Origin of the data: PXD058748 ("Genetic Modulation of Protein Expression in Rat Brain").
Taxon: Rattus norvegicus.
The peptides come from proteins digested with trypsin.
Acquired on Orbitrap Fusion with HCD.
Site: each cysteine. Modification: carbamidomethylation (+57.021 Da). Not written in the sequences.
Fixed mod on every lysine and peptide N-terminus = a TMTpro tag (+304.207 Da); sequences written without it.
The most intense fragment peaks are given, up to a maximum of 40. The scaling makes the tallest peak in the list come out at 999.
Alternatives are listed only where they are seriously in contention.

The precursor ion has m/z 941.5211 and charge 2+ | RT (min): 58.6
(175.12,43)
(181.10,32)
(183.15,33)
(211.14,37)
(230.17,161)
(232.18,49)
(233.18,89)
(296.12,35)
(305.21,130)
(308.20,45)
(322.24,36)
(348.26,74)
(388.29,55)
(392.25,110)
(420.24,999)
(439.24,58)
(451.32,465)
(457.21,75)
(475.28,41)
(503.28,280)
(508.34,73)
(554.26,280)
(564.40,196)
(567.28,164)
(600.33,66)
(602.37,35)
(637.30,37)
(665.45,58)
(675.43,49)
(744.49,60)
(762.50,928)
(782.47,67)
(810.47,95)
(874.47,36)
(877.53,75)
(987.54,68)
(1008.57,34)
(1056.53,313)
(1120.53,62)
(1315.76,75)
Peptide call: DM(+15.99)PPLMDPTLK
Conf.: 0.99
Other contenders: none in contention
Precursor mass error: +2.1 ppm
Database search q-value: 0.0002
Neutral mass: 1881.028 Da
Residues the ladder does not order: P3-L5
Labelled peaks: int PL-CO = 183.15; int PL = 211.14; whole tag = 305.21; int PPL = 308.20; a1 = 392.25; b1 = 420.24; int PPLM = 439.24; y1 = 451.32; int PLMD = 457.21; b2-CH4SO = 503.28; int PPLMD = 554.26; y2 = 564.40; b2 = 567.28; b3-CH4SO = 600.33; y3 = 665.45; y4-H2O = 744.49; y4 = 762.50; b5-CH4SO = 810.47; b5 = 874.47; y5 = 877.53; y6 = 1008.57; b7-CH4SO = 1056.53; b7 = 1120.53; y9 = 1315.76